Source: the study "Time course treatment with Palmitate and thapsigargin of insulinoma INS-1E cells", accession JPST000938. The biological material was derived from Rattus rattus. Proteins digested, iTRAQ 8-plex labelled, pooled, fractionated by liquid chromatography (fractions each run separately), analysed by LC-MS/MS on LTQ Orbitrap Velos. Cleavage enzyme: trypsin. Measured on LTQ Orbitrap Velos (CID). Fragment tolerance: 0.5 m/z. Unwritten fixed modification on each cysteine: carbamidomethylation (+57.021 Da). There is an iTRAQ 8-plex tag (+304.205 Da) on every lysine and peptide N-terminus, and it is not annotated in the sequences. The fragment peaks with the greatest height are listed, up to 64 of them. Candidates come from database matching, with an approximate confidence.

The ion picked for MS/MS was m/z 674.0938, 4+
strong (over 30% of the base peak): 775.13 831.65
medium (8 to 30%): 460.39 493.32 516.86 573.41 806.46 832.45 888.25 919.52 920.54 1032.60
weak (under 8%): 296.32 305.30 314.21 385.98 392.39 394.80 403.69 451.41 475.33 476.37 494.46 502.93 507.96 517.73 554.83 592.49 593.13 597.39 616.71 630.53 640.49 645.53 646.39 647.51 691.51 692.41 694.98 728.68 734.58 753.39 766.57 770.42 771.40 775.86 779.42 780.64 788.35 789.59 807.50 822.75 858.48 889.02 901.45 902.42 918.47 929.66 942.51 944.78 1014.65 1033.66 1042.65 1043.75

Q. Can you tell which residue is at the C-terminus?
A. Arginine (R)

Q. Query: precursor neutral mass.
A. Subtract 1.00728 from the m/z and multiply the result by 4: 2692.346 Da.

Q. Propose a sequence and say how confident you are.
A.
1) STPTDLILCVPHLYSCLEDR	0.99

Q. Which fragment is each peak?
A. 392.39 is b1, 460.39 is b6 2+, 475.33 is b2-H2O, 476.37 is b2-H2O isotope, 493.32 is b2, 494.46 is b2 isotope, 516.86 is b7 2+ or y12 3+, 573.41 is b8 2+ or b3-NH3, 645.53 is y10 2+, 691.51 is b4, 694.98 is y11 2+, 775.13 is y12 2+, 788.35 is b5-H2O, 806.46 is b5, 807.50 is b5 isotope, 831.65 is y13 2+, 888.25 is y14 2+, 901.45 is b6-H2O, 902.42 is b6-H2O isotope, 919.52 is b6, 920.54 is b6 isotope, 944.78 is y15 2+, 1014.65 is b7-H2O, 1032.60 is b7, 1033.66 is b7 isotope

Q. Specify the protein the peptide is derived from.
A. Cytoskeleton-associated protein 5 (Ckap5, A0A8I6ALB1, Rattus norvegicus), residues 1011 to 1030.